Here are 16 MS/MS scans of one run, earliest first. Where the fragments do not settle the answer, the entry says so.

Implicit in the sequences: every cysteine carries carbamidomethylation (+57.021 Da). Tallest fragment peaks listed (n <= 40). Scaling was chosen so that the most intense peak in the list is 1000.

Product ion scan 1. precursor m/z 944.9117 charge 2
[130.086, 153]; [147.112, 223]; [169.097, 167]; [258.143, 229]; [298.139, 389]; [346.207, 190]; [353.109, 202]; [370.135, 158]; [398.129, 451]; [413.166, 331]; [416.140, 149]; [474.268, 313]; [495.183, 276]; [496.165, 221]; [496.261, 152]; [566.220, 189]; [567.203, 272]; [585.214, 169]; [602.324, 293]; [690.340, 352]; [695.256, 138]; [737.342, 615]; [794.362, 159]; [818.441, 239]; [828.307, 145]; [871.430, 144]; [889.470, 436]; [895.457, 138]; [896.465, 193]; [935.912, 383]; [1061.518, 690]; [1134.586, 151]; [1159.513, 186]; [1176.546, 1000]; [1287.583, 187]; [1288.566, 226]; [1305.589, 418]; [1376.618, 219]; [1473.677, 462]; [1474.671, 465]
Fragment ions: y1-NH3 130.086, y1 147.112, int PA 169.097, y2-NH3 258.143, int PAE 298.139, y3 346.207, b4-H2O 398.129, int PAED 413.166, b4 416.140, y4 474.268, b5-H2O 495.183, b5-NH3 496.165, b6-H2O 566.220, b6-NH3 567.203, int PAEDGD 585.214, y6 690.340, b7-H2O 695.256, y14²⁺ 737.342, y15²⁺ 794.362, y7 818.441, y8 889.470, p-H2O²⁺ 935.912, y10 1061.518, y11-NH3 1159.513, y11 1176.546, y12-H2O 1287.583, y12-NH3 1288.566, y12 1305.589, y13 1376.618, y14 1473.677, y14 isotope 1474.671
Best hit: DAN[Deamidated]NPAEDGDAKTDQAQK
Confidence: very likely
Share of listed intensity explained: 86%
Protein's organism: Rattus norvegicus
Stretches of unproven order: D1-N3, G9-D10, T13-D14, A16-Q17

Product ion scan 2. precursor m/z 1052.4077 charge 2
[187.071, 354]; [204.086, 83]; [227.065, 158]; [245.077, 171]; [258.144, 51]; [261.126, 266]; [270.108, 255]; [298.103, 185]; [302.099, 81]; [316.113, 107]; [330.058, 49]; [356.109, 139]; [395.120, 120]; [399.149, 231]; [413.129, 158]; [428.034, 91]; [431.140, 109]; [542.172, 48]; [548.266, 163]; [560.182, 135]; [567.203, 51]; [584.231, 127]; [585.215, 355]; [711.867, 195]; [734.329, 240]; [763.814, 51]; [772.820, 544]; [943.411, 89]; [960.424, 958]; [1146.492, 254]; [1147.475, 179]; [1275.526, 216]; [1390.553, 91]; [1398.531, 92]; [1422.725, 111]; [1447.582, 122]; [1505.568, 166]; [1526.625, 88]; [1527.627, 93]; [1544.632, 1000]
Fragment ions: int EG 187.071, b2-H2O 227.065, b2 245.077, y2-H2O 258.144, int PGD 270.108, int EGE-H2O 298.103, int DEG 302.099, int EGE 316.113, b3-H2O 356.109, int EPGD 399.149, b4-H2O 413.129, b4 431.140, b5-H2O 542.172, y5 548.266, b5 560.182, int PGDEGQ[Deamidated] 585.215, y7 734.329, y15-H2O²⁺ 763.814, y15²⁺ 772.820, y9 960.424, y11 1146.492, y12 1275.526, y13 1390.553, y14 1447.582, y15-H2O 1526.625, y15-H2O isotope 1527.627, y15 1544.632
Best hit: EDEGEPGDEGQ[Deamidated]PEGEGSQEK
Confidence: near certain
Share of listed intensity explained: 80%
Protein's organism: Macaca mulatta
Stretches of unproven order: E1-D2, E3-G4, G10-Q11, P12-E13, G14-E15, G16-K20

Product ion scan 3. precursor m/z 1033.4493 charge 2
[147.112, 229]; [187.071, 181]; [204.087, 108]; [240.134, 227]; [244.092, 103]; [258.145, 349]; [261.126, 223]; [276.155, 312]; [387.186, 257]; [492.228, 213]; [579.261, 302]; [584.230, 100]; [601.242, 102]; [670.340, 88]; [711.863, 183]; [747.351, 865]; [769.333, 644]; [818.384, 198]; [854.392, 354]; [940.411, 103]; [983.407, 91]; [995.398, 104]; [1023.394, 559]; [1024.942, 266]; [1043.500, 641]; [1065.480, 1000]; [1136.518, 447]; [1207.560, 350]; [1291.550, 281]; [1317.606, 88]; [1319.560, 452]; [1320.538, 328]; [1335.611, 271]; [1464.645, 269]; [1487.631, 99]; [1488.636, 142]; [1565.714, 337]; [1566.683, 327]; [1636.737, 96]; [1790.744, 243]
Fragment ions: nothing assigned
Best hit: not identified

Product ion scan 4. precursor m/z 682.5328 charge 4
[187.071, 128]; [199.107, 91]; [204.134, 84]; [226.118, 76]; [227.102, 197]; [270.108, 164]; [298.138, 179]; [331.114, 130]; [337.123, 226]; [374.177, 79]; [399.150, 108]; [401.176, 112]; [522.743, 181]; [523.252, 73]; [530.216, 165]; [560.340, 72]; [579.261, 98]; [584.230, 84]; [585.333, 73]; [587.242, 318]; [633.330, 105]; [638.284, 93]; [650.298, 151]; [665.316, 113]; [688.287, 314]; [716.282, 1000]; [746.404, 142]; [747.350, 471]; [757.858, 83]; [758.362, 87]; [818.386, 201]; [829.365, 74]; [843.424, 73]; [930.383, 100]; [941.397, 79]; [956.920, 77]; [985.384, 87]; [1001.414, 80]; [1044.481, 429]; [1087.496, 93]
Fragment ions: y2 204.134, int PGD 270.108, int EPGD 399.150, b3 401.176, b4 530.216, y10-H2O²⁺ 584.230, b5 587.242, y12-H3PO4²⁺ 665.316, a6 688.287, b6 716.282, y14-H3PO4²⁺ 757.858, y14-H3PO4²⁺ isotope 758.362, y8-H3PO4 843.424, y8 941.397, y18-H3PO4²⁺ 956.920, b9 985.384, y10-H3PO4 1087.496
Best hit: REDEGEPGDEGQLEDEGS[Phospho]QEKQGK at M+1
Confidence: very likely
Share of listed intensity explained: 47%
Stretches of unproven order: R1-D3, P7-D9, E10-E16, G17-Q22, G23-K24

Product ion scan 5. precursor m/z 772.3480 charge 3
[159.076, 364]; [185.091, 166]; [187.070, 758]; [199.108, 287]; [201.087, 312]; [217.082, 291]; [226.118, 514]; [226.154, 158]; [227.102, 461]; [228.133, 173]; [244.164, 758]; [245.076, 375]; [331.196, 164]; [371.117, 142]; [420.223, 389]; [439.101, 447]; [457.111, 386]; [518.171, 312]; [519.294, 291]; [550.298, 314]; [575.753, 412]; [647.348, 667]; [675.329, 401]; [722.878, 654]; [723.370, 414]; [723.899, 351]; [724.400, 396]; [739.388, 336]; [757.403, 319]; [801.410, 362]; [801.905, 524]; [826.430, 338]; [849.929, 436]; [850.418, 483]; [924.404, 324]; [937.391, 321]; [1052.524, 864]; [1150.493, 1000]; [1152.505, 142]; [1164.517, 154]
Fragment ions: a2 159.076, int SP 185.091, b2 187.070, int EP-CO 199.108, int ES 217.082, int PQ 226.118, y2-H2O 226.154, int EP 227.102, int QV 228.133, y2 244.164, int DE 245.076, y3 331.196, b4-H2O 371.117, int PPPQ 420.223, b5 518.171, int PPQVQ 550.298, y10²⁺ 575.753, int PPPQVQ 647.348, y7-H2O 739.388, y7 757.403, y15-H3PO4²⁺ 801.410, y15-H3PO4²⁺ isotope 801.905, y8-H3PO4 826.430, y16-H3PO4²⁺ 849.929, y8 924.404, b9 937.391, y10-H3PO4 1052.524, y10 1150.493, b11 1164.517
Best hit: GESDEPPPQVQPES[Phospho]PETVSPK at M+1
Confidence: very likely
Not ruled out: GESDEPPPQVQPESPET[Phospho]VSPK at M+1 (long shot)
Share of listed intensity explained: 73%
Protein's organism: Macaca mulatta
Stretches of unproven order: G1-E2, S3-E5, P6-Q9, V10-Q11, P12-E13, P15-V18, P20-K21

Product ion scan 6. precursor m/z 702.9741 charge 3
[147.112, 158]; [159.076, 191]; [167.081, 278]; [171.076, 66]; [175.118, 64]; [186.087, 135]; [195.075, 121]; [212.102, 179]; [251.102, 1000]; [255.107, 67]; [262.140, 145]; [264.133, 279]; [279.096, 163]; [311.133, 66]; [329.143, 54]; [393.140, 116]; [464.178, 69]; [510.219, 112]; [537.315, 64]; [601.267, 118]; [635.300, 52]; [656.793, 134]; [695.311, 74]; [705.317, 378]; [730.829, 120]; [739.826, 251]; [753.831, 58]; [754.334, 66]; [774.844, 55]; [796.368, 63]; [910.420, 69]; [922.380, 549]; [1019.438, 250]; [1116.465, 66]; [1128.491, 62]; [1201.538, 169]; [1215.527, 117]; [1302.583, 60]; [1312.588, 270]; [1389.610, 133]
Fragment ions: b2 159.076, y1 175.118, b3-H2O 212.102, y4 537.315, y11²⁺ 656.793, y12²⁺ 705.317, y13-H3PO4²⁺ 739.826, y14-H3PO4²⁺ 796.368, y7 910.420, y9 1128.491, y10 1215.527, y11 1312.588
Best hit: ASASTIS[Phospho]PPSSMEEDKFSR
Confidence: near certain
Share of listed intensity explained: 29%
Stretches of unproven order: A1-S2, A3-S7, S11-M12, E13-D15, K16-S18

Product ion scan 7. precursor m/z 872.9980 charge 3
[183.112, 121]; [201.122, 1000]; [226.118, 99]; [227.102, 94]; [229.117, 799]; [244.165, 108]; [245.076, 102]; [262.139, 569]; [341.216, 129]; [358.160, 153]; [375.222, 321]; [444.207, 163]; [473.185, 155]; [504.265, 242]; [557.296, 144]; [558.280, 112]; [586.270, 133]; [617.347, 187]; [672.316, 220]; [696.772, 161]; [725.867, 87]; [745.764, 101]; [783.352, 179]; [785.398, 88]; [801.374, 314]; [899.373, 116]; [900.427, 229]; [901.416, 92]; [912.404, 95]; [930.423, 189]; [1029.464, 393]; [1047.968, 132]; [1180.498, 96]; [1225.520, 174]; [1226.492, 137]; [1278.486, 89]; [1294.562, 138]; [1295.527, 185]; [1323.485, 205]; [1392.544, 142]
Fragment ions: a2 201.122, int EP 227.102, b2 229.117, int ED 245.076, y2 262.139, b3 358.160, y3 375.222, int KADE 444.207, b4 473.185, y4 504.265, b5 586.270, y5 617.347, y12-H3PO4²⁺ 745.764, b7 785.398, y7 899.373, b8 900.427, b9 1029.464
Best hit: VEEDLKADEPS[Phospho]S[Phospho]EES[Phospho]DLEIDK
Confidence: near certain
Share of listed intensity explained: 59%
Stretches of unproven order: V1-E2, K6-A7, P10-E14, S15-D16, D20-K21

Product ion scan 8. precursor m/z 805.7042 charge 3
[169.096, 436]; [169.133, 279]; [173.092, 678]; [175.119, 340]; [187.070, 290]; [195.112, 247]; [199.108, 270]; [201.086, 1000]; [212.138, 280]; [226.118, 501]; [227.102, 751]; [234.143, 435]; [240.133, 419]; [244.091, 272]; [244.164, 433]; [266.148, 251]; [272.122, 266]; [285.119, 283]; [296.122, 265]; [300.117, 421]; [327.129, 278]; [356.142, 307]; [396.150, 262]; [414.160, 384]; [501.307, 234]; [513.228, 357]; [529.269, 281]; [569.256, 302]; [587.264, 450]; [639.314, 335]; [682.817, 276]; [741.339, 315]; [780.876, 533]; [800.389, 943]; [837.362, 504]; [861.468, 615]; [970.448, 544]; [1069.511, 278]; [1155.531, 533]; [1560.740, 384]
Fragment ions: b2-H2O 169.096, b3-H2O 240.133, int AEA 272.122, y2 285.119, y3-H2O 396.150, y3 414.160, y4 513.228, b6-H2O 569.256, b6 587.264, y12-H3PO4²⁺ 682.817, y6 741.339, y14-H3PO4²⁺ 780.876, y8 970.448, y9 1069.511, y14-H3PO4 1560.740
Best hit: VSAEAEVAPVS[Phospho]PEVTQEVVEEH
Confidence: very likely
Share of listed intensity explained: 34%
Stretches of unproven order: V1-E6, V7-E13, T15-Q16, E17-V18, E21-H22

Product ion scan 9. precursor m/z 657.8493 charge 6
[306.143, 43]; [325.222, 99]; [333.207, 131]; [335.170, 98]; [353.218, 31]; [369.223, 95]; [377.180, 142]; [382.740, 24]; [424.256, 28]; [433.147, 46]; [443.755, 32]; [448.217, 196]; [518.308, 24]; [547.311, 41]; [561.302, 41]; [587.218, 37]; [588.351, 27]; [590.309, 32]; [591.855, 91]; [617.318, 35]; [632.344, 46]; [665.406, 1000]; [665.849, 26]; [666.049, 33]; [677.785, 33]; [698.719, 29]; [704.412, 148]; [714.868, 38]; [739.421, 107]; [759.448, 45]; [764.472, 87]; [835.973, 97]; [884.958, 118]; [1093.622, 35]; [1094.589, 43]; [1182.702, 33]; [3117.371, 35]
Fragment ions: b3-NH3 306.143, int PVK 325.222, y6²⁺ 333.207, int PAAL 353.218, y3 369.223, b4-NH3 377.180, y7²⁺ 382.740, int PAALA 424.256, b5-NH3 448.217, int PALHV 518.308, b6-NH3 561.302, int PPS[Phospho]PGA 587.218, y17³⁺ 590.309, y11²⁺ 591.855, y6 665.406, y14²⁺ 704.412, b8-H2O 759.448, y7 764.472, y17-H3PO4²⁺ 835.973, y17²⁺ 884.958, y11 1182.702
Best hit: QPPAALAKPPGTPPSLGTS[Phospho]PVKPPS[Phospho]PGAPALHVPAKPPR at M+1
Confidence: long shot
Not ruled out: QPPAALAKPPGT[Phospho]PPSLGTSPVKPPS[Phospho]PGAPALHVPAKPPR at M+1 (long shot); QPPAALAKPPGTPPS[Phospho]LGTSPVKPPS[Phospho]PGAPALHVPAKPPR at M+1 (long shot)

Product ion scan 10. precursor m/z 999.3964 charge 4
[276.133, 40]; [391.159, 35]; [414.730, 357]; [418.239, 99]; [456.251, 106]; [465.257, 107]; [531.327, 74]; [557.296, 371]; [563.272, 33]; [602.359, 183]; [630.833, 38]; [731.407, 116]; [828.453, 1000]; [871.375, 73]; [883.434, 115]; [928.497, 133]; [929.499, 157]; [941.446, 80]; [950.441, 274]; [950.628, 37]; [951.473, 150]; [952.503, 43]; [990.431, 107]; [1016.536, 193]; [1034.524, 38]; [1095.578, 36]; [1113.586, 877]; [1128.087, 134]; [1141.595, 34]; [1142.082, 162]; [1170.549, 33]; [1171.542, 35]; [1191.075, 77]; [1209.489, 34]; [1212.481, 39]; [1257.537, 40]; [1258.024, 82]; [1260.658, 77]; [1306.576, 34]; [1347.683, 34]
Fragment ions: b3 276.133, b4 391.159, y7²⁺ 414.730, y3 418.239, y8-H2O²⁺ 456.251, y8²⁺ 465.257, y4 531.327, y10²⁺ 557.296, y5 602.359, y11²⁺ 630.833, y6 731.407, y7 828.453, y8 929.499, y9 1016.536, y10-H2O 1095.578, y10 1113.586, y11 1260.658, y12 1347.683
Best hit: GFADS[Phospho]LEQTNHEKDS[Phospho]ESS[Phospho]NDDTSFPSTPEAIKDR
Confidence: long shot
Not ruled out: GFADS[Phospho]LEQTNHEKDSES[Phospho]S[Phospho]NDDTSFPSTPEAIKDR (long shot); GFADS[Phospho]LEQTNHEKDS[Phospho]ES[Phospho]SNDDTSFPSTPEAIKDR (long shot); GFADS[Phospho]LEQT[Phospho]NHEKDSES[Phospho]SNDDTSFPSTPEAIKDR (long shot)

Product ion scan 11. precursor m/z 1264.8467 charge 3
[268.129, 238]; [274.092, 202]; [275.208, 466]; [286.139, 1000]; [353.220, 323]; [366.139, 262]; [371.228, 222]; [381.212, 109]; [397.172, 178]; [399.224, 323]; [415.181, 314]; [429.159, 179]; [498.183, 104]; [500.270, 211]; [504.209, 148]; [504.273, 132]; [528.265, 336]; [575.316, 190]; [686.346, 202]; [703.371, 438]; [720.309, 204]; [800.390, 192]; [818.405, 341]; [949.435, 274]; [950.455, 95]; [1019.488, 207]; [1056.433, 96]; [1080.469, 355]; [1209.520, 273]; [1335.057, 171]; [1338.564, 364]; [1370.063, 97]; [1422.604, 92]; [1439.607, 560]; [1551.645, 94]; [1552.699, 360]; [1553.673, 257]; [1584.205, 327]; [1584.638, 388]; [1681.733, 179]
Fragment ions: b3-H2O 268.129, y2 275.208, b3 286.139, a4 371.228, b4-H2O 381.212, b4 399.224, int PDTD 429.159, a5 500.270, y4 504.273, b5 528.265, y5 575.316, y6-NH3 686.346, y6 703.371, y12²⁺ 720.309, y7-H2O 800.390, y7 818.405, y8 949.435, y9 1080.469, y10 1209.520, y23²⁺ 1335.057, y11 1338.564, y12-NH3 1422.604, y12 1439.607, y13 1552.699, y14 1681.733
Best hit: EGVIEPDTDS[Phospho]PQEM[Oxidation]GDENAEITEEMMDQANDKK at M+1
Confidence: very likely
Not ruled out: EGVIEPDT[Phospho]DSPQEM[Oxidation]GDENAEITEEMMDQANDKK at M+1 (long shot)
Share of listed intensity explained: 71%
Stretches of unproven order: E1-V3, P6-S10, P11-A19, N30-D31

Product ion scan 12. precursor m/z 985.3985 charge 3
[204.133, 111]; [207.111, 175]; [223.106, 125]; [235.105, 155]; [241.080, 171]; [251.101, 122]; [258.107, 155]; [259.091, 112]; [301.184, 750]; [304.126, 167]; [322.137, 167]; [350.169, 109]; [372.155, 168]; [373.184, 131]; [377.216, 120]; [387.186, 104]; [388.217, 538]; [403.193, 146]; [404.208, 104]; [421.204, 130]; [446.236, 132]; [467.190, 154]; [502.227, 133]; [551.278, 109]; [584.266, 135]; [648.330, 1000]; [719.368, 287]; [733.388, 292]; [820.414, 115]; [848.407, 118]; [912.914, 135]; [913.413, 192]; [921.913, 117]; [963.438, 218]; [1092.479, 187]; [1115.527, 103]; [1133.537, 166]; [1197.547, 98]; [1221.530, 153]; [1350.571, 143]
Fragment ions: y2 204.133, a2 207.111, int YS-CO 223.106, b2 235.105, int YS 251.101, y3 301.184, b3-H2O 304.126, b3 322.137, int SYV 350.169, y4 388.217, int SYVA 421.204, b4-H2O 467.190, b5 584.266, y7 733.388, y8 820.414, b11-H3PO4 1092.479, y11-H2O 1115.527, y11 1133.537
Best hit: AYSYVASSS[Phospho]PPLS[Phospho]PSS[Phospho]PSESPTFSPGK
Confidence: toss-up
Not ruled out: AYSYVASS[Phospho]SPPLS[Phospho]PSS[Phospho]PSESPTFSPGK (long shot); AYSYVASS[Phospho]S[Phospho]PPLSPSS[Phospho]PSESPTFSPGK (long shot); AYSYVASSS[Phospho]PPLS[Phospho]PS[Phospho]SPSESPTFSPGK (long shot)

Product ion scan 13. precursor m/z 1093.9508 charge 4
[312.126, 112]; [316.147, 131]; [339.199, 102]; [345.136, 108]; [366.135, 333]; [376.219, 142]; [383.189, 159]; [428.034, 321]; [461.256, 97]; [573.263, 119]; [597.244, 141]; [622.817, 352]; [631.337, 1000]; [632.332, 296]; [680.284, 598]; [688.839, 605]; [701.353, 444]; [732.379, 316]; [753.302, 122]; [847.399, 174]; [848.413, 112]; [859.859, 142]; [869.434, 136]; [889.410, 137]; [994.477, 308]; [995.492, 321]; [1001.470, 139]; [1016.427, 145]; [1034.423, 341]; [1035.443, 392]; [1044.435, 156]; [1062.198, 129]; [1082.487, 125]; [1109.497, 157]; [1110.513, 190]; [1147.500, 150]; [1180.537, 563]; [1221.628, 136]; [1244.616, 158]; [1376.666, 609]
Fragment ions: b3 345.136, y3 376.219, int PVAD 383.189, int PPDSAE 597.244, y6 631.337, y13²⁺ 688.839, y7 732.379, y8 847.399, y9 994.477, b9-H2O 1016.427, b9 1034.423, y10 1109.497, b10 1147.500, y11 1180.537, y13 1376.666
Best hit: SQEMVMEQAIPPDSAET[Phospho]PTDSETDGST[Phospho]PVADFDTPGTTQK at M+2
Confidence: long shot
Not ruled out: SQEMVMEQAIPPDSAET[Phospho]PTDS[Phospho]ETDGSTPVADFDTPGTTQK at M+2 (long shot); SQEMVMEQAIPPDS[Phospho]AET[Phospho]PTDSETDGSTPVADFDTPGTTQK at M+2 (long shot); SQEMVMEQAIPPDSAET[Phospho]PTDSETDGS[Phospho]TPVADFDTPGTTQK at M+2 (long shot)

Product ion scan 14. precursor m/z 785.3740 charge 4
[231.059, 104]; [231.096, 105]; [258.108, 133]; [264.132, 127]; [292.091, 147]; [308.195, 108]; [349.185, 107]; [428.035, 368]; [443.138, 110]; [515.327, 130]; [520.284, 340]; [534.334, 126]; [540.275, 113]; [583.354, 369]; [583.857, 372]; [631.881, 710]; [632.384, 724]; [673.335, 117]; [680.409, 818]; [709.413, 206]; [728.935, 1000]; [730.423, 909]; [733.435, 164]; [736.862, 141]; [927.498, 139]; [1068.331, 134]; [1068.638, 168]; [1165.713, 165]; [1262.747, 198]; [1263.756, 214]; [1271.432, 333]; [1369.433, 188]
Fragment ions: b2 231.059, int PLP 308.195, y4 520.284, y10²⁺ 583.354, y10²⁺ isotope 583.857, y11²⁺ 631.881, y11²⁺ isotope 632.384, y12²⁺ 680.409, y13²⁺ 728.935, y6 730.423, y9 1068.638, y10 1165.713, y11 1262.747, y11 isotope 1263.756, b12-H3PO4 1271.432, b12 1369.433
Best hit: DDPS[Phospho]DVTDEDEALAQPPPPPKLPLPTFR at M+1
Confidence: toss-up
Not ruled out: DDPSDVT[Phospho]DEDEALAQPPPPPKLPLPTFR at M+1 (long shot)

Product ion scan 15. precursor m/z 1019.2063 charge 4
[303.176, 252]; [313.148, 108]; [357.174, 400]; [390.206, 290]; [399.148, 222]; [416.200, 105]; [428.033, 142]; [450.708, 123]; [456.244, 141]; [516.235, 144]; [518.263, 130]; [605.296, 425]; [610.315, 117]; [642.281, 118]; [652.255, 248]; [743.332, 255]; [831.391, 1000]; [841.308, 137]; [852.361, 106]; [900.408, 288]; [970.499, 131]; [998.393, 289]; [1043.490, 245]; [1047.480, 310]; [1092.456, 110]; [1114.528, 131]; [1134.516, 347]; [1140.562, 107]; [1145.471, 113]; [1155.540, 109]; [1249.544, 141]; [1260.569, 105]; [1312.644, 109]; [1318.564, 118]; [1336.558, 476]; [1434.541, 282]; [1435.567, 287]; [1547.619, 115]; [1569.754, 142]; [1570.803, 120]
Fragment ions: y3 303.176, b3 357.174, y4 390.206, int PEGD 399.148, y8²⁺ 416.200, y9-H3PO4²⁺ 450.708, b4 456.244, y5 518.263, y6 605.296, b6-H2O 610.315, y8 831.391, y9-H3PO4 900.408, y9 998.393, y10-H3PO4 1047.480, y11-H3PO4 1134.516, y10 1145.471, y12-H3PO4 1249.544, y13-H3PO4 1336.558, y13 1434.541, y14 1547.619
Best hit: IENVATSIFVTHQEPTPEGDSSWLSDSFS[Phospho]PESQSGAR at M+1
Confidence: very likely
Share of listed intensity explained: 65%
Stretches of unproven order: I1-N3, A5-W23, S25-S27, P30-E31, G35-R37

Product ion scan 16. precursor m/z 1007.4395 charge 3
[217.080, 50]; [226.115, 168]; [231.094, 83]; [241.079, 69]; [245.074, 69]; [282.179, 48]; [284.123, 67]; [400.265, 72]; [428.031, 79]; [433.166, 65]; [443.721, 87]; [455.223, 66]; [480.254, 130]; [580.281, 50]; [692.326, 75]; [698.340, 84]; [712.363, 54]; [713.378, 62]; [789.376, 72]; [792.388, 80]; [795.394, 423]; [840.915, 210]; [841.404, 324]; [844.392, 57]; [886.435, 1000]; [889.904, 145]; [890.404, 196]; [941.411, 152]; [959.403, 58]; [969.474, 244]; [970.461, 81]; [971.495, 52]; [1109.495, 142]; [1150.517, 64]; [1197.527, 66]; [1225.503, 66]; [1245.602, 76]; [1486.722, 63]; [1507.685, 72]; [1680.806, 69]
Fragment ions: int PIA 282.179, int PDA 284.123, y8²⁺ 443.721, int PPPY 455.223, y4 480.254, y6 692.326, y7 789.376, y15-H3PO4²⁺ 792.388, y16-H3PO4²⁺ 840.915, y8 886.435, y16²⁺ 889.904, y16²⁺ isotope 890.404, y9-H3PO4 969.474, y23²⁺ 1245.602, y14-H3PO4 1486.722, y16-H3PO4 1680.806
Best hit: NM[Oxidation]TS[Phospho]PIADFPAPPPYSAVT[Phospho]PPPDAFSR at M+1
Confidence: likely
Not ruled out: NM[Oxidation]T[Phospho]SPIADFPAPPPYSAVT[Phospho]PPPDAFSR at M+1 (long shot); NM[Oxidation]TS[Phospho]PIADFPAPPPYS[Phospho]AVTPPPDAFSR at M+1 (long shot)

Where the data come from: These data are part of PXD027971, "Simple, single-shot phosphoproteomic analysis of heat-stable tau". Organisms in this study: Macaca mulatta and Rattus norvegicus. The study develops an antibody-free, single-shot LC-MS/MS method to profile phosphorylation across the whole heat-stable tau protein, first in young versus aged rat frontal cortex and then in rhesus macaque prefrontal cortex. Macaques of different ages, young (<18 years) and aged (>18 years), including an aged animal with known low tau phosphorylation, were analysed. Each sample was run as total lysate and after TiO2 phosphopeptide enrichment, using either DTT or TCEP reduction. Sample conditions: material: dorsolateral prefrontal cortex; time: 7 years of age; age group: young; extract: heat-stable fraction, TiO2 phosphopeptide enrichment. Cleaved with trypsin. Acquisition was done on Q Exactive.